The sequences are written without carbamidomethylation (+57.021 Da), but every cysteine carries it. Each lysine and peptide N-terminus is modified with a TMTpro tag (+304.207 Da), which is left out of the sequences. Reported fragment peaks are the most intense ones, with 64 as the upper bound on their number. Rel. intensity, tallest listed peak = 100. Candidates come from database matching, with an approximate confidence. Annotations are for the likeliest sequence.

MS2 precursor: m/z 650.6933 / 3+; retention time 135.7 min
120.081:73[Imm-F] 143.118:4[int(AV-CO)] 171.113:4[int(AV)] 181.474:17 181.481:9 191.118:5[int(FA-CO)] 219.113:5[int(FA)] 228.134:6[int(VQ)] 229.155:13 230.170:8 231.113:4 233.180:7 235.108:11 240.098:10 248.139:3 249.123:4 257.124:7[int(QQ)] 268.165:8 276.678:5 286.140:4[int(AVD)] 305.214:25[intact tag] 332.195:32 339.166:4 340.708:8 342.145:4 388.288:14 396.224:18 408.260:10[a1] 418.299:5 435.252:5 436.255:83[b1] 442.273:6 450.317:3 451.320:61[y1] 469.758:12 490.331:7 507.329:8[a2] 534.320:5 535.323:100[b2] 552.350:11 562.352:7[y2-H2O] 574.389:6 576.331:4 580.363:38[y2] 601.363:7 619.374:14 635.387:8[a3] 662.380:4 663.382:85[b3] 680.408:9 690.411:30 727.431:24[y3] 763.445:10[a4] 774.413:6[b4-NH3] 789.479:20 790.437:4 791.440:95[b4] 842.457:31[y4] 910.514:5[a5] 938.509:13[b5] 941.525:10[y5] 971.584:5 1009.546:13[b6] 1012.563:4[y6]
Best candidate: MVQQFAVDFEK
Conf.: secure, 99%
Other candidates: nothing close
Error: +0.2 ppm; Intensity explained: 69%; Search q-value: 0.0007; Precursor neutral mass: 1949.058 Da; Peptide ends: one end was not made by the enzyme

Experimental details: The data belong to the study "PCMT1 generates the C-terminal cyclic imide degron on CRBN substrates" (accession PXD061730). Species listed for the study: Homo sapiens and Mus musculus. Sample conditions: run type: fraction series; material: hippocampus; tmt channels: wild type and Crbn knockout mice (4 each); fraction: 14. Proteins were subjected to digestion with trypsin. Setup: Orbitrap Eclipse, HCD.